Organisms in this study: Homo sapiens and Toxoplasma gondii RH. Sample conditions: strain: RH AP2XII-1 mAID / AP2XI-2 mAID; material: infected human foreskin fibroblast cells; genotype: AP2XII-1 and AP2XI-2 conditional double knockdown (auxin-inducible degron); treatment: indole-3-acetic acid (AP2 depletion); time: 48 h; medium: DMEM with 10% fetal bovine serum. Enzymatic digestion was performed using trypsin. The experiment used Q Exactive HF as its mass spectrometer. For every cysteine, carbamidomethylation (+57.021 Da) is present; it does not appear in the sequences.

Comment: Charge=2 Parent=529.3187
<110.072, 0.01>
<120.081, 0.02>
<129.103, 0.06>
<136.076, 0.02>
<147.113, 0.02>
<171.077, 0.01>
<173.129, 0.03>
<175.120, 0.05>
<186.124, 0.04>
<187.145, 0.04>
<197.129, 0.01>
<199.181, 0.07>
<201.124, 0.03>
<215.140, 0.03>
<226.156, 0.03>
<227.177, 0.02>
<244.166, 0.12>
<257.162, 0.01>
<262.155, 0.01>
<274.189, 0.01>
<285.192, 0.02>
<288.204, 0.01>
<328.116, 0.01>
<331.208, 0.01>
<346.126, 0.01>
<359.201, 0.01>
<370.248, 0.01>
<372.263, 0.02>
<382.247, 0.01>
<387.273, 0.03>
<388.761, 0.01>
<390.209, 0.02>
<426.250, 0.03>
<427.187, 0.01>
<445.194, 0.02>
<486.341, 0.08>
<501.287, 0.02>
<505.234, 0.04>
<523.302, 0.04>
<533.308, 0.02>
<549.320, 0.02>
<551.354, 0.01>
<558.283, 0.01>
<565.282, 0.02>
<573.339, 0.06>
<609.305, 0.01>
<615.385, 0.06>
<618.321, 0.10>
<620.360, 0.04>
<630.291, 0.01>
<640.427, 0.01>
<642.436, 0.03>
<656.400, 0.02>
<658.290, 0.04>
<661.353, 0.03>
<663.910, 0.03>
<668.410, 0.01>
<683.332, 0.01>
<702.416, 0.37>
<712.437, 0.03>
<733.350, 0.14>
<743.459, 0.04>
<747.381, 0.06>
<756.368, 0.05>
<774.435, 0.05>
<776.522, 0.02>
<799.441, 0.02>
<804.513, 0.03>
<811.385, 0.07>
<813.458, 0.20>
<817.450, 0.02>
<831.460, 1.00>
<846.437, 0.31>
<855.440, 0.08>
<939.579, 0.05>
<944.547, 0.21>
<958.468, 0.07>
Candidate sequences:
#1 LLESEVIVR | 99%
PTMs: none
Monoisotopic mass: 1056.6179 Da
Mass error: +4.7 ppm
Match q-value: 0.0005
Neutral mass: 1056.623 Da
Fragment assignments:
ion	m/z
y1	175.120
a2	199.181
b2	227.177
y2-NH3	257.162
y2	274.189
internal-ESE-H2O	328.116
internal-ESE	346.126
y3-NH3	370.248
y3	387.273
internal-ESEV	445.194
y4	486.341
y5	615.385
y6	702.416
y7	831.460
y8	944.547